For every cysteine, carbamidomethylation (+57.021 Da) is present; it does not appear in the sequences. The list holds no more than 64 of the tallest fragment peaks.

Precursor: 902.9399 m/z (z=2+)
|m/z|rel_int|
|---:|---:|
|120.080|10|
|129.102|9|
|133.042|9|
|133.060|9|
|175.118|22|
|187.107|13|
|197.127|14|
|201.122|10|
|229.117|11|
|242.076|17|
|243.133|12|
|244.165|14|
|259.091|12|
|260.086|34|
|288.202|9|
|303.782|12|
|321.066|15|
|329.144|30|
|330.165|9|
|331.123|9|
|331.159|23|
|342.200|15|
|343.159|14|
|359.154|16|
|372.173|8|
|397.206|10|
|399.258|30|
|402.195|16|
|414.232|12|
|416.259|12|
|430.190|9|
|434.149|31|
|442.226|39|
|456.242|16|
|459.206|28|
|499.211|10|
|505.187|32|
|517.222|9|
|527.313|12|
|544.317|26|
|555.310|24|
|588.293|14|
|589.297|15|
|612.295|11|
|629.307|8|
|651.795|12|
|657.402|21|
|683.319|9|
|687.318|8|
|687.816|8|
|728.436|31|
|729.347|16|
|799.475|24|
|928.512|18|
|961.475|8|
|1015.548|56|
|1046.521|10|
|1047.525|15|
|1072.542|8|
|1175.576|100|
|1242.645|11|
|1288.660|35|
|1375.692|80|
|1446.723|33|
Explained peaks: 175.118 y(1), 288.202 y(2), 416.259 y(3), 544.317 y(4), 657.402 y(5), 728.436 y(6), 799.475 y(7), 928.512 y(8), 1015.548 y(9), 1175.576 y(10), 588.293 y(10)^2, 1288.660 y(11), 1375.692 y(12), 1446.723 y(13), 260.086 b(3), 359.154 b(4), 430.190 b(5), 517.222 b(6), 242.076 b(3)-18, 499.211 b(6)-18, 612.295 b(7)-18, 331.159 a(4), 402.195 a(5), 201.122 int. SL, 133.042 imm. C(cam)
Proposed peptide: GSDVASLCSEAALQQIR (confidence 99%)
Modified residues: only the fixed ones
Calculated mass: 1803.8785 Da
Bonds covered: 14 of 16
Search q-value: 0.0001
Residues the ladder does not order: G1-D3

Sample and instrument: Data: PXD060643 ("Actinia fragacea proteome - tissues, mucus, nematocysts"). Source species: Actinia fragacea. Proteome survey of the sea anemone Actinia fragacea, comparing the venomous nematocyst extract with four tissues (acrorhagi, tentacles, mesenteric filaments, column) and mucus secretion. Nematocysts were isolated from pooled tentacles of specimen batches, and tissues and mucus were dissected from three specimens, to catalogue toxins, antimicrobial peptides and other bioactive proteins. Recorded for this sample: extract: SDT buffer protein extract, trypsin digest. Peptides were produced with trypsin as the protease. Mass spectrometer: Q Exactive HF. Fragmentation method: HCD.